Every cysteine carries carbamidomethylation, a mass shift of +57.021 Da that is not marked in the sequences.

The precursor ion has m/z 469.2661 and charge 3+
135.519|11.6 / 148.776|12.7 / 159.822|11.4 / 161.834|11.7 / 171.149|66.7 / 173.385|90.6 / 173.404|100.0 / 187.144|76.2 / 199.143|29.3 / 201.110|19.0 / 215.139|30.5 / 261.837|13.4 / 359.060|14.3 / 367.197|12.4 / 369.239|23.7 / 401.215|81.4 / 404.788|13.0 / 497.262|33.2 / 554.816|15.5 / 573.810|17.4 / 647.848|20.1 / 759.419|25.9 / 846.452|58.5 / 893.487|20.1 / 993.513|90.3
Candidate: VVTLFSSQFHIK
ID confidence: good, 90%
Modifications: none; Bond coverage: 5 of 11
Matched peaks: {"759.419": "y6", "846.452": "y7", "993.513": "y8", "497.262": "y8 2+", "199.143": "b2", "573.810": "b10 2+", "171.149": "a2"}

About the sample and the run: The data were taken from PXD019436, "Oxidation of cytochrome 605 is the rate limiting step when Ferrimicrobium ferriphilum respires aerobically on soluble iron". The biological material was derived from Ferrimicrobium acidiphilum DSM 19497. Experimental condition: run type: fraction series; strain: DSM 19497; material: cells; fraction: basic reverse phase fraction 06. The proteins underwent trypsin digestion. Instrument used: Orbitrap Fusion. Fragmentation used: HCD.